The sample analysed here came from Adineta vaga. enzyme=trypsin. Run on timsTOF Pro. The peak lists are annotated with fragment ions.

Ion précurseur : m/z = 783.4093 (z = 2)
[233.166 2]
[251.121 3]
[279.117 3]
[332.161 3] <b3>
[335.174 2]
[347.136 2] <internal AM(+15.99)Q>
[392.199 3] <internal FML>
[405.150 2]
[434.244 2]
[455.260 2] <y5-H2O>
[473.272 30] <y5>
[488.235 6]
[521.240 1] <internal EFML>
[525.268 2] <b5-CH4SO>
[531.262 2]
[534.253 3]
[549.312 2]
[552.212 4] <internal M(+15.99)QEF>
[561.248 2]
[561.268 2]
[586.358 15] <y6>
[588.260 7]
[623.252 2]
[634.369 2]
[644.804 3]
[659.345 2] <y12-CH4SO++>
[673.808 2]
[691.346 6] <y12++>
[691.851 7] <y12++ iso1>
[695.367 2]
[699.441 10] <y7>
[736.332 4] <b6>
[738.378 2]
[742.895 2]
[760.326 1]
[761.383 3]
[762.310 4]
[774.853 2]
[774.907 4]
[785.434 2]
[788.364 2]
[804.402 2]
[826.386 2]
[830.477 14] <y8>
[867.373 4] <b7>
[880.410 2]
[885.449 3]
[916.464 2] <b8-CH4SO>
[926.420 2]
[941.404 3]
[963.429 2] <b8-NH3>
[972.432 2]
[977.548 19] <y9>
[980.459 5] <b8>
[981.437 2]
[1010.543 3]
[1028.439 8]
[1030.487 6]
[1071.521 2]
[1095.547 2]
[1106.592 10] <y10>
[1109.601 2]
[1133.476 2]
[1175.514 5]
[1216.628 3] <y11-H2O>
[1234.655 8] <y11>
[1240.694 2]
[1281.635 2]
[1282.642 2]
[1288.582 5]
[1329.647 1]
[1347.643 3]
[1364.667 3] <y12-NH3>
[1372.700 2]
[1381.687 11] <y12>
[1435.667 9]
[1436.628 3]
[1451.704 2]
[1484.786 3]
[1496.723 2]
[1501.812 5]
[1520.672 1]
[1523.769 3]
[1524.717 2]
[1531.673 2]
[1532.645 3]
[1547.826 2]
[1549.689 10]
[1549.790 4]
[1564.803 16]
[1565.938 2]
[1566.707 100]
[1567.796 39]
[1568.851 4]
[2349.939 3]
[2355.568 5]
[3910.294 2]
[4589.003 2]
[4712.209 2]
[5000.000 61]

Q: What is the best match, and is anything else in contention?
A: LAM(+15.99)QEFMLLPTGAK
Certainty: 0.99

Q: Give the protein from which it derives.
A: Enolase (XAT740_LOCUS17395, A0A814MP27, Adineta ricciae), residues 179 to 192; number of other genes with the same peptide: 6.